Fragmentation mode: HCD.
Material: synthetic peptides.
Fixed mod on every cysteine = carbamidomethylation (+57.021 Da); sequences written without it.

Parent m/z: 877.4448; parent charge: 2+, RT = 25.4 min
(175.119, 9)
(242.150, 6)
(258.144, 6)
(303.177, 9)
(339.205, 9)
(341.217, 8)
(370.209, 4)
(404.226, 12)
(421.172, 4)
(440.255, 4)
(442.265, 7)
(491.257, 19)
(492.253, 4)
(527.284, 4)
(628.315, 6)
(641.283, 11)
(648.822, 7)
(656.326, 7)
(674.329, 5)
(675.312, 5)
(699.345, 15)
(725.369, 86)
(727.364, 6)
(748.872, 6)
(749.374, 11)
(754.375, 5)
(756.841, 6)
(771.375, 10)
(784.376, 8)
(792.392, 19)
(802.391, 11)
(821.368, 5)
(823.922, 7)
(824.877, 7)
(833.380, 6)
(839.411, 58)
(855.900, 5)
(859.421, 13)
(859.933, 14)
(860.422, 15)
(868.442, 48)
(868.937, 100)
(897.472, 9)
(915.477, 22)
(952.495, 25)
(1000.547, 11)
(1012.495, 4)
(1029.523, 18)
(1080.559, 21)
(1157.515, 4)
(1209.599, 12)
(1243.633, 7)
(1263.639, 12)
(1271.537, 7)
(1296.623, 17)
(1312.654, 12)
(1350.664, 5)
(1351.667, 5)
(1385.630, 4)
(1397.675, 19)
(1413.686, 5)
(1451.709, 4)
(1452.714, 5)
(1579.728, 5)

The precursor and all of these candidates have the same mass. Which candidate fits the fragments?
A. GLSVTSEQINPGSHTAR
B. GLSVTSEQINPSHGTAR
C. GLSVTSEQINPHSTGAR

C; GLSVTSEQINPHSTGAR.

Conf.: 99%
Marked peaks:
m/z 868.937: precursor-NH3(2+)
m/z 725.369: y7
m/z 839.411: y8
m/z 868.442: precursor-H2O(2+)
m/z 952.495: y9
m/z 915.477: b9
m/z 1080.559: y10
m/z 792.392: y15(2+)
m/z 1397.675: y13
m/z 491.257: y5
m/z 1029.523: b10
m/z 1296.623: y12
m/z 699.345: y13(2+)
m/z 404.226: y4
m/z 1263.639: b12
m/z 1209.599: y11
m/z 749.374: y14(2+) isotope
m/z 802.391: b8
m/z 175.119: y1
m/z 897.472: b9-H2O
m/z 339.205: b4-H2O
m/z 303.177: y3
m/z 784.376: b8-H2O
m/z 656.326: b7-H2O
m/z 648.822: y12(2+)
m/z 748.872: y14(2+)
m/z 242.150: int. QI
m/z 258.144: b3
m/z 628.315: y6
m/z 674.329: b7
m/z 1351.667: b13 isotope
m/z 1350.664: b13
m/z 1452.714: b14 isotope
m/z 527.284: b6-H2O
m/z 440.255: b5-H2O
m/z 1012.495: b10-NH3
m/z 1451.709: b14